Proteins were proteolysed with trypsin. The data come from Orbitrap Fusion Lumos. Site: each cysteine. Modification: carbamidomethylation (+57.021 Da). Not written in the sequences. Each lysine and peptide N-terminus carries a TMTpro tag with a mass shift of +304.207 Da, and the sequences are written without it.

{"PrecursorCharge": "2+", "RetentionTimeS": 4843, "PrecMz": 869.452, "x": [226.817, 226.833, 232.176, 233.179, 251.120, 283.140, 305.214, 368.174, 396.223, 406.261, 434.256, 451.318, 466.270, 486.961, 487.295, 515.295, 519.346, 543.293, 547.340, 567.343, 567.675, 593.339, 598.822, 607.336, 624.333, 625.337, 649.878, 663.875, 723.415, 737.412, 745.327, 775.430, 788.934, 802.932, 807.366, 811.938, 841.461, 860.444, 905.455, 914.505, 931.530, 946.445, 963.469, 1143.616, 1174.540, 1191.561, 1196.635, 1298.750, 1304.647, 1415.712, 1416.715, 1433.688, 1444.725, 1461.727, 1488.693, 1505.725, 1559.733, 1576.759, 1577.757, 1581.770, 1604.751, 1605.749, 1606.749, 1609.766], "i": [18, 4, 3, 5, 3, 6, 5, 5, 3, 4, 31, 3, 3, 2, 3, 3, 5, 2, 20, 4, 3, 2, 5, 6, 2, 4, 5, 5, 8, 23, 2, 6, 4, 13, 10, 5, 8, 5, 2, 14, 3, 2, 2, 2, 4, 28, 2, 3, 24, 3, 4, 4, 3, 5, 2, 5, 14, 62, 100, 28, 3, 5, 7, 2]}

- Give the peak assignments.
  807.366 -> y7, 963.469 -> y8 +R, 1191.561 -> y10 +PM, 1304.647 -> y11 +I, 434.256 -> b1 +E, 547.340 -> b2 +I, 775.430 -> b4 +PM, 931.530 -> b5 +R, 607.336 -> b8^2 +PGQ, 663.875 -> b9^2 +L, 737.412 -> b10^2 +F, 802.932 -> b11^2 +M, 946.445 -> y8-NH3, 1174.540 -> y10-NH3, 914.505 -> b5-NH3, 1196.635 -> b8-NH3, 598.822 -> b8-NH3^2, 406.261 -> a1, 519.346 -> a2, 860.444 -> precursor-H2O^2, 283.140 -> int. PGQ, 396.223 -> int. PGQL, 543.293 -> int. PGQLF, 305.214 -> tag ion

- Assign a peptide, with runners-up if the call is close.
  EIPMRPGQLFMD - confident, 99%

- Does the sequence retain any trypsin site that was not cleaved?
  Count: 0.

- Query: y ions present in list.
  y7, y8, y10 and y11.